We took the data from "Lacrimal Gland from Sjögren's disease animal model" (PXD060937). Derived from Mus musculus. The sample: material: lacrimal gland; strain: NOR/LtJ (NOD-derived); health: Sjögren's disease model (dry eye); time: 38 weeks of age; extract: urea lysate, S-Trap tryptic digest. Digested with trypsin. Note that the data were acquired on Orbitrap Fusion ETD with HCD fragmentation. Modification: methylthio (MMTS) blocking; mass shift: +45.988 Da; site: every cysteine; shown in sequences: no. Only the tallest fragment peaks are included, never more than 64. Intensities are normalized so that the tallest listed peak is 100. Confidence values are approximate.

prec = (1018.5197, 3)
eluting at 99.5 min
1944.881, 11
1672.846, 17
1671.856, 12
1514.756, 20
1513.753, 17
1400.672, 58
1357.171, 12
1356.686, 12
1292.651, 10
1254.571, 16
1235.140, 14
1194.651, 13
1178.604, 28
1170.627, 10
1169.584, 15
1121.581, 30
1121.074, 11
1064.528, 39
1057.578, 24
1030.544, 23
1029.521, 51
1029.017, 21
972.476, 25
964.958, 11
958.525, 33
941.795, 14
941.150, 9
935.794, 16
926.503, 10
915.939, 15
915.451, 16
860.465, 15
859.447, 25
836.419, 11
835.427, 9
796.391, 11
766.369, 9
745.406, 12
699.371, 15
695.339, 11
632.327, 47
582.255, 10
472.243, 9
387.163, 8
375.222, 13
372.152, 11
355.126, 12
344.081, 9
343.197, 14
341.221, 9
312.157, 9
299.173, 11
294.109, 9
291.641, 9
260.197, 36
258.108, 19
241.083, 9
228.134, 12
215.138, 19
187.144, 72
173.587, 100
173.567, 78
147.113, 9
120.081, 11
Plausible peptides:
* TIQENLNLALNSASAIGCHVVNIGAEDLK (99%)
Calculated monoisotopic mass: 3052.5322 Da | Precursor error: +1.7 ppm | Explained intensity: 55% | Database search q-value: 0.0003 | From protein: Plastin-2 (Lcp1, Q61233) | Residues: 189-217 | Protein's organism: Mus musculus | Observed mass: 3052.537 Da
Fragment annotation: 147.11 is y1; 187.14 is a2; 215.14 is b2; 228.13 is int NL; 258.11 is int QE; 260.20 is y2; 299.17 is int NLA; 341.22 is int LNL; 343.20 is b3; 372.15 is int QEN; 375.22 is y3; 472.24 is b4; 632.33 is y6; 699.37 is b6; 745.41 is y7; 796.39 is b7-NH3; 836.42 is y16++; 859.45 is y8; 915.45 is y18++; 926.50 is b8; 958.53 is y9; 972.48 is y19++; 1029.02 is y20++; 1029.52 is y20++ iso1; 1057.58 is y10; 1064.53 is y21++; 1121.07 is y22++; 1169.58 is y23-NH3++; 1194.65 is y11; 1400.67 is y13; 1513.75 is y14; 1514.76 is y14 iso1